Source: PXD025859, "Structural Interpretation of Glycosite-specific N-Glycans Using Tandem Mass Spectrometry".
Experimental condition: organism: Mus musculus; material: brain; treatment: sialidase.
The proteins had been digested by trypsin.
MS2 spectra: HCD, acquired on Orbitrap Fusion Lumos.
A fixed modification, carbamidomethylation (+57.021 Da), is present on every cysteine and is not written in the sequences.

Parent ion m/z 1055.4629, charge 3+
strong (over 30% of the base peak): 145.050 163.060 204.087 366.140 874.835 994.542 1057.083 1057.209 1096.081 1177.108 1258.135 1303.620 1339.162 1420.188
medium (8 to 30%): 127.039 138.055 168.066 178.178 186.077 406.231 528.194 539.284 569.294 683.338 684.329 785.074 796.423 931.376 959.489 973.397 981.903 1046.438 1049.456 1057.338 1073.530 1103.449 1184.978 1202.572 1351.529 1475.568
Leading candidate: none found
Neutral mass: 3163.367 Da